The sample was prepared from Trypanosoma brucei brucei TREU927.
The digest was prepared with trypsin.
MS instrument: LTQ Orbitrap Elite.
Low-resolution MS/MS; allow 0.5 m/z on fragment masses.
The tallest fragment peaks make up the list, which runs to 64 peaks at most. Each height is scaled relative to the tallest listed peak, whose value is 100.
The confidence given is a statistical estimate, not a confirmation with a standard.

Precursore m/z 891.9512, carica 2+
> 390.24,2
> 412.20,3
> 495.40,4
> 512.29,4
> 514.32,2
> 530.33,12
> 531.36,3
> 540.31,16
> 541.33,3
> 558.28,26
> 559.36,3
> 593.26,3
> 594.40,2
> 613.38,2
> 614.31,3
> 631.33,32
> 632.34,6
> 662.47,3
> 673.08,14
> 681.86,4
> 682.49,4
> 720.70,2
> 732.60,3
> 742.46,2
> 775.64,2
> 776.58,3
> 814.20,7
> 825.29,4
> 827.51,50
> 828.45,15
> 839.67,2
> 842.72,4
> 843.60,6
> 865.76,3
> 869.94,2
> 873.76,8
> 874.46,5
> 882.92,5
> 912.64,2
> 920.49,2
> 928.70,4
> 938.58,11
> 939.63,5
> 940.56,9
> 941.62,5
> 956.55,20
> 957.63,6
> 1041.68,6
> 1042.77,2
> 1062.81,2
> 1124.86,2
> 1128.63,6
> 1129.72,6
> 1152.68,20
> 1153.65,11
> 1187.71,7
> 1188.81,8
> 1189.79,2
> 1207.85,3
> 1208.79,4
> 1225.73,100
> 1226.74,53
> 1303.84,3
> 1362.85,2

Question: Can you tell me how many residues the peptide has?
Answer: 16 residues in total.

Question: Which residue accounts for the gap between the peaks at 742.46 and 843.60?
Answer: With a residue mass of 101.05, threonine (T) matches the gap of 101.14.

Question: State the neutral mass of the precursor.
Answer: First m/z − 1.00728, then × 2: 1781.888 Da.

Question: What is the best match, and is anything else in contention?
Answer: VGYTHPSTLPVPC(cam)AQR
Chance of being right: 0.99
Could also be: none in contention

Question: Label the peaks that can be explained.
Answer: 530.33 [a5+], 540.31 [b5-H2O+], 558.28 [b5+], 559.36 [b5+ isotope], 614.31 [y5-NH3+], 631.33 [y5+], 632.34 [y5+ isotope], 673.08 [y12-H2O++], 742.46 [b7+], 827.51 [y7+], 828.45 [y7+ isotope], 843.60 [b8+], 938.58 [b9-H2O+], 939.63 [b9-H2O+ isotope], 940.56 [y8+], 941.62 [y8+ isotope], 956.55 [b9+], 957.63 [b9+ isotope], 1041.68 [y9+], 1042.77 [y9+ isotope], 1128.63 [y10+], 1152.68 [b11+], 1153.65 [b11+ isotope], 1225.73 [y11+], 1226.74 [y11+ isotope]